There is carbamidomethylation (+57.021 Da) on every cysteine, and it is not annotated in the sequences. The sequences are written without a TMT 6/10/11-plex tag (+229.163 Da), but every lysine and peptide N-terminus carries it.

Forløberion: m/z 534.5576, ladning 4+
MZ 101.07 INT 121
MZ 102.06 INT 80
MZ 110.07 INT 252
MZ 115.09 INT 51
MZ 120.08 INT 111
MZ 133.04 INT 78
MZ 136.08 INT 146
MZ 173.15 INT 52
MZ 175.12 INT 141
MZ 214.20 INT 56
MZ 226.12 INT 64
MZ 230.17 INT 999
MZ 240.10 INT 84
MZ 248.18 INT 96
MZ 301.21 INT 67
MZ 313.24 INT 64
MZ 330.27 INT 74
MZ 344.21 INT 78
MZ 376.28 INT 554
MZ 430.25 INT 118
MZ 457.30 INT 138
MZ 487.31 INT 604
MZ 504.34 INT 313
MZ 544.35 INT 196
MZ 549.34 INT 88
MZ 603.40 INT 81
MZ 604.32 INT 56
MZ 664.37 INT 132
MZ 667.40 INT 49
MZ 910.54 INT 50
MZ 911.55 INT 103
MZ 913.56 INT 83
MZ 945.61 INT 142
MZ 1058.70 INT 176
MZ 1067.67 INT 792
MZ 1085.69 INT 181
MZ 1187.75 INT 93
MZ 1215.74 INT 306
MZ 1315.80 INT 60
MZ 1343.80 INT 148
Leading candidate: AEVSKLEQQCQK 99%
Modified residues: only the fixed ones
Formula: C83[13C]12H162N21[15N]3O28S
Mass error: -0.6 ppm
Backbone bonds with an ion: 8 of 11
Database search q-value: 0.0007
Stretches of unproven order: V3-K5, L6-E7
Peak assignments:
376.28 → y1
504.34 → y2
664.37 → y3
301.21 → b1
430.25 → b2
487.31 → b5^2
1215.74 → b7
1343.80 → b8
1187.75 → a7
1315.80 → a8
101.07 → immonium Q
102.06 → immonium E
133.04 → immonium C(cam)
230.17 → tag ion

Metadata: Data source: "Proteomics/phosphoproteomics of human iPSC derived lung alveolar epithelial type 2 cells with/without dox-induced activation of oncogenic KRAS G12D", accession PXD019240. In terms of species, the sample is from Homo sapiens. Experimental condition: strain: iPSC line with NKX2-1 GFP and SFTPC tdTomato reporters; material: iPSC-derived alveolar epithelial type 2 cells; genotype: doxycycline-inducible KRAS G12D in AAVS1; extract: whole proteome; tmt mix: doxycycline vs vehicle. Enzyme: trypsin. Data were collected on Q Exactive HF-X. Fragments with a clear isotope pattern were recalculated as singly charged ions.